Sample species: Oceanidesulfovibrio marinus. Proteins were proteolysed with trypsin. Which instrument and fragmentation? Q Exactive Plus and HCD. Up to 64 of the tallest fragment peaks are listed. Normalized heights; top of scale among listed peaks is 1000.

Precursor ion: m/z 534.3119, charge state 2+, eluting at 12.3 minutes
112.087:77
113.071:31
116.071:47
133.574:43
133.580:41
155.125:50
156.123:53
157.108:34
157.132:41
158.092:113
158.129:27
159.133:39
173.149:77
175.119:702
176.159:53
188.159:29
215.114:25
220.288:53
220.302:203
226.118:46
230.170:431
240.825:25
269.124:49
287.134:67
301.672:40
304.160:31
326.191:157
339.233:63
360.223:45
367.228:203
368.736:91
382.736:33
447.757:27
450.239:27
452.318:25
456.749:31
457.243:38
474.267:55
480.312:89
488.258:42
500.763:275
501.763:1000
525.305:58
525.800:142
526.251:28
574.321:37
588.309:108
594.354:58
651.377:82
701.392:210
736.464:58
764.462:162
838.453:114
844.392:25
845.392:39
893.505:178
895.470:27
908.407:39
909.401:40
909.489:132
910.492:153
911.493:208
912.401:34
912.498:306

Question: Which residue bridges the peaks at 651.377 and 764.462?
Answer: The step is 113.085; leucine or isoleucine (L/I) has residue mass 113.084 and matches it.

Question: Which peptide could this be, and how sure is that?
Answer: (tmt)-HLNGIER
Confidence: almost certain

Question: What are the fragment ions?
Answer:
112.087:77 imm. R-NH3
113.071:31 ?
116.071:47 ?
133.574:43 ?
133.580:41 ?
155.125:50 ?
156.123:53 ?
157.108:34 y1-H2O
157.132:41 ?
158.092:113 y1-NH3
158.129:27 ?
159.133:39 ?
173.149:77 ?
175.119:702 y1
176.159:53 ?
188.159:29 ?
215.114:25 ?
220.288:53 ?
220.302:203 ?
226.118:46 ?
230.170:431 tag ion
240.825:25 ?
269.124:49 ?
287.134:67 y2-NH3
301.672:40 ?
304.160:31 y2
326.191:157 b4++
339.233:63 a1
360.223:45 ?
367.228:203 b1
368.736:91 ?
382.736:33 b5++
447.757:27 ?
450.239:27 ?
452.318:25 a2
456.749:31 ?
457.243:38 y4-NH3
474.267:55 y4
480.312:89 b2
488.258:42 ?
500.763:275 ?
501.763:1000 ?
525.305:58 precursor-H2O++
525.800:142 precursor-NH3++
526.251:28 ?
574.321:37 ?
588.309:108 y5
594.354:58 b3
651.377:82 b4
701.392:210 y6
736.464:58 a5
764.462:162 b5
838.453:114 ?
844.392:25 ?
845.392:39 ?
893.505:178 b6
895.470:27 ?
908.407:39 ?
909.401:40 ?
909.489:132 ?
910.492:153 ?
911.493:208 ?
912.401:34 ?
912.498:306 ?

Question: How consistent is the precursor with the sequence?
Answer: theoretical_mz=534.3116; error=+0.6 ppm.

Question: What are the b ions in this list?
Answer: b1, b2, b3, b4, b5 and b6.

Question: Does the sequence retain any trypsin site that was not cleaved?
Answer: None present.